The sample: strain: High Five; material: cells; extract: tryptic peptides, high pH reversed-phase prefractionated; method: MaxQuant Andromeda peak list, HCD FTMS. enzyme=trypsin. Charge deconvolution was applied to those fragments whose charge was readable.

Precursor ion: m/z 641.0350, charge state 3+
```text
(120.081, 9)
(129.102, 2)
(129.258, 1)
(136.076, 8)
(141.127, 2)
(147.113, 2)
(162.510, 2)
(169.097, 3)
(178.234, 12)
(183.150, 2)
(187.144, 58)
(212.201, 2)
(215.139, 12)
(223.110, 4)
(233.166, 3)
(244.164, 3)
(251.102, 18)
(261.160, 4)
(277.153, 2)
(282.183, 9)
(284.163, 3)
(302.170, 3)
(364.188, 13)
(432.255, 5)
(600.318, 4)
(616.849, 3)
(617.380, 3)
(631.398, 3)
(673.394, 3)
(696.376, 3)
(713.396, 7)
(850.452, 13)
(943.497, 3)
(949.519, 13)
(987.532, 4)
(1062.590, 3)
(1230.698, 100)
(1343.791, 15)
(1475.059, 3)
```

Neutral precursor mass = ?
First m/z − 1.00728, then × 3: 1920.083 Da.

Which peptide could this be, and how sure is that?
1. TLSYILPAIVHINNQPK - 0.99

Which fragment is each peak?
y1-18 = 129.102, imm Y = 136.076, y1 = 147.113, int PA = 169.097, a2 = 187.144, b2 = 215.139, int SY-28 = 223.110, y2 = 244.164, int SY = 251.102, int YI = 277.153, int LPA = 282.183, b3-18 = 284.163, b3 = 302.170, int LSY = 364.188, y5 = 600.318, int PAIVHI = 631.398, b6-18 = 673.394, y6-17 = 696.376, y6 = 713.396, y7 = 850.452, y8 = 949.519, y9 = 1062.590, y11 = 1230.698, y12 = 1343.791

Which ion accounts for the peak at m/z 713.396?
m/z 713.396 corresponds to y6, i.e. the last 6 residues (INNQPK), charge 1+.